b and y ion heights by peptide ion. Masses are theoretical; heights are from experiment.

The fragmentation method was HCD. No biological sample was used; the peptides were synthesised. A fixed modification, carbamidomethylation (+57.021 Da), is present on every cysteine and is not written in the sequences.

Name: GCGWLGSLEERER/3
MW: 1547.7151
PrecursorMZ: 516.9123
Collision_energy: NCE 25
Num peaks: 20
175.119 1 y1
218.059 12 b2
230.635 1 y3(2+)
275.081 3 b3
295.156 1 y4(2+)
304.162 1 y2
359.678 1 y5(2+)
416.220 1 y6(2+)
459.736 1 y7(2+)
460.263 1 y3
461.160 2 b4
488.246 22 y8(2+)
544.788 28 y9(2+)
574.244 1 b5
589.305 1 y4
631.266 1 b6
637.828 14 y10(2+)
666.339 100 y11(2+)
746.354 1 y12(2+)
975.485 1 y8

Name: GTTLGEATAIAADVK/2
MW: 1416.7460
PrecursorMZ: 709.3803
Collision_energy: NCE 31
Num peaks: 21
147.113 12 y1
159.076 5 b2
246.181 20 y2
260.124 14 b3
361.208 12 y3
373.208 5 b4
432.245 16 y4
503.282 32 y5
559.272 3 b6
579.822 2 y12(2+)
616.366 19 y6
630.309 2 b7
680.870 1 y14(2+)
687.404 21 y7
731.357 2 b8
788.451 39 y8
859.488 45 y9
988.531 22 y10
1045.552 100 y11
1158.636 14 y12
1259.684 3 y13

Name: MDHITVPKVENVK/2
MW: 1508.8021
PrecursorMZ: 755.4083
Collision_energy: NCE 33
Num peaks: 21
147.113 9 y1
246.181 7 y2
247.075 1 b2
360.224 9 y3
384.134 100 b3
407.245 2 y7(2+)
489.267 11 y4
497.218 21 b4
563.845 1 y10(2+)
575.800 1 b10(2+)
588.335 9 y5
598.265 15 b5
632.375 20 y11(2+)
682.356 3 b12(2+)
689.888 5 y12(2+)
697.334 16 b6
716.430 4 y6
813.483 79 y7
912.551 17 y8
1013.599 58 y9
1126.683 19 y10

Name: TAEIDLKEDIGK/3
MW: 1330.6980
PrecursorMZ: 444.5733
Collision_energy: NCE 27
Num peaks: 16
147.113 18 y1
173.092 55 b2
204.134 17 y2
302.135 11 b3
317.218 29 y3
345.195 8 y6(2+)
401.737 51 y7(2+)
459.251 19 y8(2+)
515.793 49 y9(2+)
530.246 5 b5
561.288 18 y5
580.314 100 y10(2+)
615.832 85 y11(2+)
689.383 18 y6
802.467 10 y7
917.494 24 y8

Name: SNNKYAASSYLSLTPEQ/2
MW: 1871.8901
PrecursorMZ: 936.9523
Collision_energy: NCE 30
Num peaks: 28
147.076 17 y1
202.082 2 b2
276.119 7 y2
316.125 1 b3
373.172 100 y3
444.220 3 b4
474.219 19 y4
543.746 1 b10(2+)
587.304 1 y5
600.288 1 b11(2+)
607.283 4 b5
643.804 1 b12(2+)
674.336 1 y6
678.321 5 b6
700.346 1 b13(2+)
749.358 4 b7
750.870 1 b14(2+)
787.420 1 y7
836.390 2 b8
863.918 1 b16(2+)
923.422 2 b9
950.483 1 y8
1086.485 2 b10
1199.569 3 b11
1286.601 1 b12
1399.685 1 b13
1429.685 1 y13
1500.733 5 b14

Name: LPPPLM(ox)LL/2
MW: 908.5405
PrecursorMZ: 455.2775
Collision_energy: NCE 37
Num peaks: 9
132.102 44 y1
211.144 62 b2
245.186 31 y2
308.197 45 b3
405.250 78 b4
518.334 100 b5
665.369 41 b6
699.411 8 y6
778.453 6 b7

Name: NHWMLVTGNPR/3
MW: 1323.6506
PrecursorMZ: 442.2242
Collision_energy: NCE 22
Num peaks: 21
136.589 1 y2(2+)
175.119 1 y1
252.109 6 b2
272.172 6 y2
272.646 18 y5(2+)
285.118 1 b4(2+)
322.180 5 y6(2+)
341.660 4 b5(2+)
386.215 7 y3
391.194 2 b6(2+)
438.188 7 b3
441.718 7 b7(2+)
443.236 37 y4
444.242 5 y8(2+)
527.250 1 b9(2+)
544.284 100 y5
569.229 37 b4
643.352 18 y6
682.313 64 b5
756.436 1 y7
781.381 14 b6

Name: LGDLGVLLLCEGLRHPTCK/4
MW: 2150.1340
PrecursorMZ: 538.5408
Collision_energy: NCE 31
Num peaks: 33
147.113 16 y1
171.113 22 b2
253.126 3 y4(2+)
286.140 36 b3
307.143 10 y2
399.224 4 b4
408.191 3 y3
419.866 3 y10(3+)
456.245 13 b5
456.248 13 y7(2+)
457.560 6 y11(3+)
484.758 6 y8(2+)
495.255 9 y12(3+)
505.244 17 y4
532.950 13 y13(3+)
549.280 10 y9(2+)
555.314 26 b6
584.980 8 y15(3+)
622.674 10 y16(3+)
629.295 62 y10(2+)
668.398 15 b7
680.024 6 y18(3+)
685.837 100 y11(2+)
742.379 79 y12(2+)
798.404 6 y6
798.921 80 y13(2+)
848.455 11 y14(2+)
872.482 4 b16(2+)
876.966 42 y15(2+)
933.508 4 y16(2+)
968.509 5 y8
1097.552 4 y9
1257.583 3 y10

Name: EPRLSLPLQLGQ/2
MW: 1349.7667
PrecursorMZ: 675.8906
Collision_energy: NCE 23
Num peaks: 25
147.076 58 y1
204.098 80 y2
317.182 69 y3
383.204 3 b3
397.232 4 b7(2+)
445.241 23 y4
453.774 6 b8(2+)
496.288 4 b4
517.803 52 b9(2+)
558.325 3 y5
574.345 43 b10(2+)
583.320 8 b5
602.856 24 b11(2+)
611.369 3 y11(2+)
655.377 100 y6
696.404 87 b6
768.461 7 y7
793.457 2 b7
855.493 1 y8
906.541 30 b8
968.578 1 y9
1034.599 82 b9
1124.679 1 y10
1147.683 47 b10
1204.705 34 b11

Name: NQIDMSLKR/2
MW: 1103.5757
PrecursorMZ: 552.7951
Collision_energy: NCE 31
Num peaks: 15
175.119 17 y1
243.109 66 b2
303.214 3 y2
317.689 3 y5(2+)
356.193 12 b3
375.202 4 y6(2+)
416.298 4 y3
431.744 5 y7(2+)
471.220 4 b4
495.774 6 y8(2+)
503.330 15 y4
634.370 33 y5
749.397 91 y6
862.482 100 y7
990.540 1 y8

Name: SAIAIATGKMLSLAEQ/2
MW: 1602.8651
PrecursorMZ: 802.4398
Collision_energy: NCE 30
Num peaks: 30
147.076 92 y1
159.076 8 b2
272.160 73 b3
276.119 25 y2
343.198 100 b4
347.156 17 y3
456.282 24 b5
460.240 7 y4
460.250 7 y8(2+)
527.319 12 b6
547.272 7 y5
572.823 3 b12(2+)
628.366 7 b7
629.365 3 b13(2+)
660.356 3 y6
685.388 3 b8
791.397 2 y7
813.483 4 b9
919.492 5 y8
944.523 16 b10
976.513 15 y9
1057.607 19 b11
1077.561 16 y10
1144.639 13 b12
1148.598 32 y11
1257.724 4 b13
1261.682 11 y12
1328.761 5 b14
1332.719 9 y13
1457.803 4 b15

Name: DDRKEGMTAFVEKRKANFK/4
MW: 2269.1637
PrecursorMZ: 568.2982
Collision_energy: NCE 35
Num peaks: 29
147.113 100 y1
231.061 4 b2
240.134 27 y4(2+)
294.181 11 y2
322.654 8 b5(2+)
351.164 7 b6(2+)
382.232 2 y6(2+)
387.162 4 b3
408.224 4 y3
416.685 5 b7(2+)
422.915 6 y10(3+)
446.280 44 y7(2+)
446.594 3 y11(3+)
467.208 3 b8(2+)
479.261 5 y4
480.277 5 y12(3+)
502.727 7 b9(2+)
510.801 21 y8(2+)
515.257 15 b4
560.335 18 y9(2+)
633.870 45 y10(2+)
644.300 5 b5
659.671 12 b17(3+)
669.388 38 y11(2+)
701.321 5 b6
708.693 6 b18(3+)
719.912 32 y12(2+)
813.943 6 y14(2+)
1020.595 4 y8

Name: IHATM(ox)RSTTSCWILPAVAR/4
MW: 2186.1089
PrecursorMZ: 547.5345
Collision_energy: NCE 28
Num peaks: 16
175.119 5 y1
251.150 9 b2
257.161 27 y5(2+)
313.703 2 y6(2+)
322.187 1 b3
345.224 4 y3
416.262 8 y4
483.552 3 b12(3+)
513.314 100 y5
551.769 4 b10(2+)
626.398 27 y6
631.784 42 b11(2+)
724.824 36 b12(2+)
739.482 5 y7
781.366 15 b13(2+)
1262.562 1 b11

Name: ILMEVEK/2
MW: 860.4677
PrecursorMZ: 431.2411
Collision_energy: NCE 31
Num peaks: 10
147.113 22 y1
227.175 22 b2
276.155 31 y2
318.157 1 y5(2+)
374.699 1 y6(2+)
375.224 34 y3
487.258 2 b4
504.266 20 y4
635.307 100 y5
748.391 59 y6